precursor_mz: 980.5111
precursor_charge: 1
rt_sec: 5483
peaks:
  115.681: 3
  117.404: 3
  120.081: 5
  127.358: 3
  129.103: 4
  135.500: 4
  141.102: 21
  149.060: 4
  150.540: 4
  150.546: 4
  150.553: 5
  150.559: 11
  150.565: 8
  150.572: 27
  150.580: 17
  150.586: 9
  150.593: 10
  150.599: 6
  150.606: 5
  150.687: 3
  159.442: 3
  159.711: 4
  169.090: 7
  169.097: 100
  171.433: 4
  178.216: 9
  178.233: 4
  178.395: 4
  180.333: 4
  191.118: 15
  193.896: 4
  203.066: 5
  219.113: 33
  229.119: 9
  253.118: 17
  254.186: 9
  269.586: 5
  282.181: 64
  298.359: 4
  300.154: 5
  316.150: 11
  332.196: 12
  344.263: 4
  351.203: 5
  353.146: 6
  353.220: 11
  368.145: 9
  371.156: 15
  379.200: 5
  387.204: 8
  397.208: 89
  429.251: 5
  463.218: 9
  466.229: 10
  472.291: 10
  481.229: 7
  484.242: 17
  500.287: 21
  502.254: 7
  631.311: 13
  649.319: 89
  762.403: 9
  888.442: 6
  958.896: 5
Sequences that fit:
- AFIPAIDSF: 99%
Modifications: none
Explained intensity: 52%
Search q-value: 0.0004
Protein: 116 kDa U5 small nuclear ribonucleoprotein component (EFTUD2, Q15029)
Taxon: Homo sapiens
Observed mass: 979.504 Da
Order not shown by the fragments: A1-F2, S8-F9
Identified fragments:
120.081 → immonium F
191.118 → a2
219.113 → b2
253.118 → y2
282.181 → int IPA
300.154 → int AID
316.150 → int IDS
332.196 → b3
368.145 → y3
397.208 → int PAID
429.251 → b4
463.218 → y4-H2O
472.291 → a5
481.229 → y4
484.242 → int PAIDS
500.287 → b5
631.311 → y6-H2O
649.319 → y6
762.403 → y7

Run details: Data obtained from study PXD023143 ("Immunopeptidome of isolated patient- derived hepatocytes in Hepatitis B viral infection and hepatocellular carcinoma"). Taxonomy: Homo sapiens. The sample: extract: HLA-I bound peptides (immunoprecipitation). Note that the peptides were measured with no protease digestion. Fragment spectra were generated by HCD and measured on Orbitrap Fusion Lumos.